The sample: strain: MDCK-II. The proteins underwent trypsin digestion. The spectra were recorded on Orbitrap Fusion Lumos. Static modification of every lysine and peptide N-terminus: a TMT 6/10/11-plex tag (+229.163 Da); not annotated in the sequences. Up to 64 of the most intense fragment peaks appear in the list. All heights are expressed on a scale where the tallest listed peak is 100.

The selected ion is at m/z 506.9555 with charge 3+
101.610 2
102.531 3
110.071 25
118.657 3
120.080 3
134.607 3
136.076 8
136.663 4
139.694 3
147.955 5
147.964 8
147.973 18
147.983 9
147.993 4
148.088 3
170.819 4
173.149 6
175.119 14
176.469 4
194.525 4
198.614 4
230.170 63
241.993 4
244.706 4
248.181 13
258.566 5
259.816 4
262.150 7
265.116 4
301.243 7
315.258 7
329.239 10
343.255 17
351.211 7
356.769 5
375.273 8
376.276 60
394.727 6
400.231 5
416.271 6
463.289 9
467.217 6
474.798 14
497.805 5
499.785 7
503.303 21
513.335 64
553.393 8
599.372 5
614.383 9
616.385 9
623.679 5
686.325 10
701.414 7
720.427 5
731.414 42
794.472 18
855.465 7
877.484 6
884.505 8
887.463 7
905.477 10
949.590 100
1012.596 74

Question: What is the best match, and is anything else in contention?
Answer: VSSLDSSTHK - firm

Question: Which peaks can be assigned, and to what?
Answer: [(513.335, "y2"), (230.170, "intact tag"), (376.276, "y1"), (731.414, "b5"), (110.071, "imm. H"), (503.303, "b3"), (329.239, "b1"), (905.477, "b7"), (614.383, "y3"), (616.385, "b4"), (701.414, "y4"), (301.243, "a1"), (351.211, "y4^2+"), (887.463, "b7-H2O"), (394.727, "y5^2+"), (416.271, "b2"), (877.484, "a7")]

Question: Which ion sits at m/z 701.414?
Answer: That's y4 at m/z 701.414, in other words the last 4 residues (STHK), charge 1+.